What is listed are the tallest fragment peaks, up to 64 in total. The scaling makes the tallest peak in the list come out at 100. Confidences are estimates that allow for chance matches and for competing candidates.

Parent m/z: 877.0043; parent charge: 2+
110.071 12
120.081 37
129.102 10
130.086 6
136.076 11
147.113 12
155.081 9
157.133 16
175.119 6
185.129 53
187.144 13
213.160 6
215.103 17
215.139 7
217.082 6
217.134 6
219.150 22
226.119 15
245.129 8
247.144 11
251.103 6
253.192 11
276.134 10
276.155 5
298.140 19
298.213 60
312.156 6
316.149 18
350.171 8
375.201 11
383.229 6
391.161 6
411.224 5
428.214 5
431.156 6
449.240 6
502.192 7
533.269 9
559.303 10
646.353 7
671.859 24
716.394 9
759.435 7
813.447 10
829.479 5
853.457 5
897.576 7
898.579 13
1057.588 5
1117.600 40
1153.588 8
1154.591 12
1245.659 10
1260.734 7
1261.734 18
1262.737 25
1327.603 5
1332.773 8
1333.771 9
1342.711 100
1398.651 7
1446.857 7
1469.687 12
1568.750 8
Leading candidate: ALLLPGAPNFLISEAAR - 99%
Molecular formula: C81H133N21O22
Monoisotopic mass: 1751.9934 Da
Precursor mass error: +0.4 ppm
Intensity explained: 48%
Bond coverage: 9 of 16
Taxon: Dehalobacter restrictus
Precursor neutral mass: 1751.994 Da
Specificity: one end was not made by the enzyme
What each peak is: 120.081 is imm F | 155.081 is internal PG | 157.133 is a2 | 175.119 is y1 | 185.129 is b2 | 217.082 is internal SE | 226.119 is internal PGA | 298.213 is b3 | 375.201 is internal NFL | 533.269 is y5 | 559.303 is y10^2 | 646.353 is y6 | 671.859 is y13^2 | 759.435 is y7 | 1117.600 is y10 | 1245.659 is y12 | 1342.711 is y13

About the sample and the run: Source organism: Dehalobacter restrictus. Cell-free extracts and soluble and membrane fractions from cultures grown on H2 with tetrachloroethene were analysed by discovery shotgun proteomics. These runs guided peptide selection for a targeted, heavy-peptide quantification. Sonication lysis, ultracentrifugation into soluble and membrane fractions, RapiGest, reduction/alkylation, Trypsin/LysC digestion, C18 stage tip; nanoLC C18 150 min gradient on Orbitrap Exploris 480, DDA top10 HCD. Peptides were produced with trypsin as the protease. The mass spectrometer used was Orbitrap Exploris 480, with HCD as the fragmentation method.